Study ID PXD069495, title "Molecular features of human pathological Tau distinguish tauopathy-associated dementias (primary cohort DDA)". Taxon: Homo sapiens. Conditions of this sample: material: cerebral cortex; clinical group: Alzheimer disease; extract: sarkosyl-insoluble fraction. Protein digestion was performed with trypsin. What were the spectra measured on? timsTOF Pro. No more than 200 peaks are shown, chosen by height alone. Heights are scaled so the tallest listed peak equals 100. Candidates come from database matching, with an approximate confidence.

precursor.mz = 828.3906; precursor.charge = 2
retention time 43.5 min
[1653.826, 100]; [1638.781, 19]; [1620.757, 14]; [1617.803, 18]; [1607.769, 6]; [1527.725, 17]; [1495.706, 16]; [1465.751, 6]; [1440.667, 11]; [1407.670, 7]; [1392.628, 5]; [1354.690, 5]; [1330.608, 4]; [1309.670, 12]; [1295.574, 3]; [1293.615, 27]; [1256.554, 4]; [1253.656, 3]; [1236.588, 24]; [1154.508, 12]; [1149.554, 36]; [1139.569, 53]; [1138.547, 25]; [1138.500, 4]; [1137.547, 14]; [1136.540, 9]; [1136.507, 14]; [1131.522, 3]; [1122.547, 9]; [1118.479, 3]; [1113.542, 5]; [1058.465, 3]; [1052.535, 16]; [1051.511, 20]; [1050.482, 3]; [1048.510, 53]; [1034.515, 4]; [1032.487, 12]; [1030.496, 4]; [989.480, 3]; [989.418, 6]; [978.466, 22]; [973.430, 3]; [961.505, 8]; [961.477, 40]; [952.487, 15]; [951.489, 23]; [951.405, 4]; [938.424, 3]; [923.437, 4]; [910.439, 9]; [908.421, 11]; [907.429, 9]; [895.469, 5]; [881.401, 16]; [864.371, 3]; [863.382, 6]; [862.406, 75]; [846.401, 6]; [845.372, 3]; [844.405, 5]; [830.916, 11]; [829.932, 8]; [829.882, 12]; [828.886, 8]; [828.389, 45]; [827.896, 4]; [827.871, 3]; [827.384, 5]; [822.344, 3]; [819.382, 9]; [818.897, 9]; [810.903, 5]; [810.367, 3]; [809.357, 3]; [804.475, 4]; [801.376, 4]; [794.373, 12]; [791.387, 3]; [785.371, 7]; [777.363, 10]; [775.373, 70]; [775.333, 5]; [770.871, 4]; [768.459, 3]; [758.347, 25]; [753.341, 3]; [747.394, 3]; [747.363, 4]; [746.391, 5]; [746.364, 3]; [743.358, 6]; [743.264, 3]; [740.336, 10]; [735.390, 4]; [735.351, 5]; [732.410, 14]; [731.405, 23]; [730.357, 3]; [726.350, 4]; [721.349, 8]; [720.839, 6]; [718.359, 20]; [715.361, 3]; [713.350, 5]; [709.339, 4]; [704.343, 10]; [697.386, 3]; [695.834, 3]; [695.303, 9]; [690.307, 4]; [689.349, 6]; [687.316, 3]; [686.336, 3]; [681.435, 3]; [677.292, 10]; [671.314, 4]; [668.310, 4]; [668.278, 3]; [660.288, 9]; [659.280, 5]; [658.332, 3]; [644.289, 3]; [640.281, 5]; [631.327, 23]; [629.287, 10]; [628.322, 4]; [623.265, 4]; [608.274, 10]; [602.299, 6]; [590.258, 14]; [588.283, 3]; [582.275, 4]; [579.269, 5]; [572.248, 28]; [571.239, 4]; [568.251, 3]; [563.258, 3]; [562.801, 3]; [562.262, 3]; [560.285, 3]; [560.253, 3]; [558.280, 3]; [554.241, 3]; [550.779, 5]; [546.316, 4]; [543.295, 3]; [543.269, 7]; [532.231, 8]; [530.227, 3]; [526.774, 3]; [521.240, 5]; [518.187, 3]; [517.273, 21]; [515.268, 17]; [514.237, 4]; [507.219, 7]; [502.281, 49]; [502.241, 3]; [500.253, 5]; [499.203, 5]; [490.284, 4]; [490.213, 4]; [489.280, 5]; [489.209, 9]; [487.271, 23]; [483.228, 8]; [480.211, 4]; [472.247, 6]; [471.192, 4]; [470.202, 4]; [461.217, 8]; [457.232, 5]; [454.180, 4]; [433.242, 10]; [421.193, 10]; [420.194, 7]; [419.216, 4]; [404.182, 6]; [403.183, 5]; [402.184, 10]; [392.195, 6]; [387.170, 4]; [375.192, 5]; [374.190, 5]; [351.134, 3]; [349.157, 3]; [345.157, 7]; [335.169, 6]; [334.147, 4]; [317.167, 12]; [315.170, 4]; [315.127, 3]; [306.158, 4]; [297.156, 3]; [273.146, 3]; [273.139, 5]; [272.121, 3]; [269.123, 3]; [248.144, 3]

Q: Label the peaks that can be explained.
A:
862.406 → y8
775.373 → y7
1048.510 → y10
502.281 → y4
828.389 → p 2+
961.477 → y9
1149.554 → y11
1293.615 → y13
758.347 → y7-NH3
1236.588 → y12
631.327 → y5
718.359 → y6
1527.725 → y15
881.401 → b10
590.258 → b7-H2O
1136.507 → b13-H2O
794.373 → b9
1154.508 → b13
1440.667 → y14
402.184 → b5-H2O
608.274 → b7
677.292 → b8-H2O
489.209 → b6-H2O
695.303 → b8
819.382 → p-H2O 2+
828.886 → p 2+ M+1
345.157 → b4-H2O
507.219 → b6
420.194 → b5
720.839 → y14 2+
863.382 → b10-H2O
392.195 → a5
844.405 → y8-H2O
490.213 → b6-H2O M+1
1030.496 → y10-H2O
306.158 → y2
938.424 → b11
845.372 → y8-NH3

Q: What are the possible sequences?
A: GASFGSTSVSGSEPVMR
ID confidence: 0.99